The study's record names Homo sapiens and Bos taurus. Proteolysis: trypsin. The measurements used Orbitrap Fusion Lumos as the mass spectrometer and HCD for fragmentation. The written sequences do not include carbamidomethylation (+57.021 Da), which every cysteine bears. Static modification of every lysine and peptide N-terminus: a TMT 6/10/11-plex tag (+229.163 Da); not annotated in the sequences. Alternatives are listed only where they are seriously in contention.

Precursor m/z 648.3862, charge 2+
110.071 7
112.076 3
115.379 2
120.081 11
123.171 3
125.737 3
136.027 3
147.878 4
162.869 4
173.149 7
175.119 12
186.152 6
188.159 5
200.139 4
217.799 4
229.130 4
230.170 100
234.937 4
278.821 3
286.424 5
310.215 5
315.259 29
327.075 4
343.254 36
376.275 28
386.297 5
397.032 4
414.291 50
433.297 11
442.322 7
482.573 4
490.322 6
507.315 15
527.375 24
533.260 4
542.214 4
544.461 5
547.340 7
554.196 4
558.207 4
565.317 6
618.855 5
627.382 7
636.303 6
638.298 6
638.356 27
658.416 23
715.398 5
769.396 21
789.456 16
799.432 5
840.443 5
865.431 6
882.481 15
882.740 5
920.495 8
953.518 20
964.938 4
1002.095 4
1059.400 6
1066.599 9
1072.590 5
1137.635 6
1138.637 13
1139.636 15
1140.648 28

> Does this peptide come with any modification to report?
No modifications to list.

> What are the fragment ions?
- 376.275: y1 +K
- 507.315: y2 +M
- 638.356: y3 +M
- 769.396: y4 +M
- 882.481: y5 +I
- 953.518: y6 +A
- 343.254: b1 +L
- 414.291: b2 +A
- 527.375: b3 +I
- 658.416: b4 +M
- 789.456: b5 +M
- 920.495: b6 +M
- 315.259: a1
- 386.297: a2
- 230.170: tag ion

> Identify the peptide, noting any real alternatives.
LAIMMMK 99%

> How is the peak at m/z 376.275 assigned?
m/z 376.275: y1, the last residue (K), charge 1+.

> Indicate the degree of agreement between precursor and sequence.
The deviation from the calculated m/z of 648.3863 is -0.2 ppm.

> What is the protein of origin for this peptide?
Pescadillo homolog (PES1, O00541, Homo sapiens), residues 535 to 541 (not unique: other genes encoding it, 1).